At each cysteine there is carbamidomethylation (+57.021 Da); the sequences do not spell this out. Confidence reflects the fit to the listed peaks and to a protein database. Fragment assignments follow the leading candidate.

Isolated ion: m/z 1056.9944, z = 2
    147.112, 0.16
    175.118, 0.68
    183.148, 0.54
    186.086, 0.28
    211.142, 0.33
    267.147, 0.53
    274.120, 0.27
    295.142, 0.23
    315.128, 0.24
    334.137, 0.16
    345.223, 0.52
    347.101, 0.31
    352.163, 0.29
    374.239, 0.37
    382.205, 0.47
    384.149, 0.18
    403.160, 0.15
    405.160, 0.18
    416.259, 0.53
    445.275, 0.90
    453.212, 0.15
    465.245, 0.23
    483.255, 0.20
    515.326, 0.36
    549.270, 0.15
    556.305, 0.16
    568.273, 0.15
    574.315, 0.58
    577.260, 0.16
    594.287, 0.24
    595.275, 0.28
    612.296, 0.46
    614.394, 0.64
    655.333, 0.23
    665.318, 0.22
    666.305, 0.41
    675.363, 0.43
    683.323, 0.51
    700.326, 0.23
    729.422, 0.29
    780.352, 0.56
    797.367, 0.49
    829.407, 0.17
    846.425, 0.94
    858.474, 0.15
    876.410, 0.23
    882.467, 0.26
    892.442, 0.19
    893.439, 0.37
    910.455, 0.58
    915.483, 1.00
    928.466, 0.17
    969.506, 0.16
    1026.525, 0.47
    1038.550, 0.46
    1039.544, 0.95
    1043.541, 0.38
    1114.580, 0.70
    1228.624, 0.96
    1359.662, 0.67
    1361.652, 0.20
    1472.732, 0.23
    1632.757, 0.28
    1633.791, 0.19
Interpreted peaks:
175.118: y1 +R
345.223: y3 +GI
416.259: y4 +A
515.326: y5 +V
614.394: y6 +V
729.422: y7 +D
915.483: y9 +GE
1043.541: y10 +Q
1114.580: y11 +A
1228.624: y12 +N
1359.662: y13 +M
1472.732: y14 +L
1632.757: y15 +C
295.142: b2 +FF
352.163: b3 +G
1026.525: y10-NH3
267.147: a2
315.128: internal QGE
334.137: internal FGE
347.101: internal GEC
403.160: internal ECL
405.160: internal CLM
Best hit: FFGECLMNAQGEDVVAGIR [99%]
Formula: C91H141N25O29S2
Error: -1.2 ppm
Explained intensity: 40%
Cleavages seen: 15 of 18
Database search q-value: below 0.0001
Species: Nitrospira moscoviensis

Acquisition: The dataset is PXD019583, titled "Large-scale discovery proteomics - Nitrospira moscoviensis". The sample was prepared from Nitrospira moscoviensis. The proteins were cleaved with trypsin. Recorded on Q Exactive.